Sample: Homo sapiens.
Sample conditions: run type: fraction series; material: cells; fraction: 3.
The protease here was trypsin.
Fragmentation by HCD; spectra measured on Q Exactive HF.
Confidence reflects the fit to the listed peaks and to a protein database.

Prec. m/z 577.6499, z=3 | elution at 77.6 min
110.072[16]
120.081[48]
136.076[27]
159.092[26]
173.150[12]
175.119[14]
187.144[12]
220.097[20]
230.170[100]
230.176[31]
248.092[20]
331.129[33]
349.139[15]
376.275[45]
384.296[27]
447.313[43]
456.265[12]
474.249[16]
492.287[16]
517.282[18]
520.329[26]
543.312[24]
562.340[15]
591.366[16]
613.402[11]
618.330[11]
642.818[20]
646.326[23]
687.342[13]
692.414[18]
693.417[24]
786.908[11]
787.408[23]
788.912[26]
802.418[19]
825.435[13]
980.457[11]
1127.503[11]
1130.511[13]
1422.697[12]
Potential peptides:
* (tmt)-TGEEVGFVVDAK(tmt) with a sodium ion in place of a proton (+21.982 Da); the site is not settled - toss-up
Neutral mass: 1729.928 Da
Peak assignments:
cleaved tag: 230.170
imm. F: 120.081
y1+: 376.275
y2+: 447.313
y8++: 543.312
b4+: 646.326
b6+: 802.418
b3+: 517.282
y6-H2O++: 456.265
a4+: 618.330